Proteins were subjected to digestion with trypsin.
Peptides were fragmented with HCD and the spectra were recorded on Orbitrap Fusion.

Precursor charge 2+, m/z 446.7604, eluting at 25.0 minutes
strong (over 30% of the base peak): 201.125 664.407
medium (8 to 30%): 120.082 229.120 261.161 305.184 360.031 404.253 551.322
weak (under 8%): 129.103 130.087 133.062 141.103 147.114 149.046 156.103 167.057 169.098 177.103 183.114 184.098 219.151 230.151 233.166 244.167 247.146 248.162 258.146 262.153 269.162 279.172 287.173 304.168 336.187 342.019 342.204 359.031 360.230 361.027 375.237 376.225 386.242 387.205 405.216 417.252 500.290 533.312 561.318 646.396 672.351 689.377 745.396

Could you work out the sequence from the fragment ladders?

Precursor m/z 446.7604, charge 2+, neutral mass 891.506 Da.

The y series goes from the C-terminus, and its starting value is water plus a proton (19.018):
y1 147.114: +128.096 = K
y2 248.162: +101.048 = T
y3 305.184: +57.022 = G
y4 404.253: +99.069 = V
y5 551.322: +147.069 = F
y6 664.407: +113.085 = L/I
Delta mass, final y ion to intact peptide (MH+): 228.11 = possibly D + L/I, or E + V, or M + P

b ladder (N-terminus first), start = proton (1.007):
b2 229.120: +228.113 = possibly D + L/I, or E + V, or M + P
b3 342.204: +113.084 = L/I

The steps fix (228.113 Da)LFVGTK, where a mass stands for residues that they leave open. Leu and Ile weigh the same, so both are written L.

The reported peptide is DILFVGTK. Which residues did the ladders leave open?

228.113 = DI (calculated 228.111)
Its calculated mass is 891.507 Da, and the precursor gives 891.506.

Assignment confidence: 99%
What each peak is:
y1 +K: 147.114
y2 +T: 248.162
y3 +G: 305.184
y4 +V: 404.253
y5 +F: 551.322
y6 +L: 664.407
b2 +DI: 229.120
b3 +L: 342.204
y1-H2O: 129.103
y1-NH3: 130.087
y2-H2O: 230.151
y3-H2O: 287.173
y4-H2O: 386.242
y5-H2O: 533.312
y6-H2O: 646.396
a2: 201.125
internal FV-CO: 219.151
internal LF-CO: 233.166
internal FV: 247.146
internal VGT: 258.146
internal LF: 261.161
internal FVG: 304.168
internal LFV: 360.230
internal FVGT: 405.216
internal LFVG: 417.252
imm(F): 120.082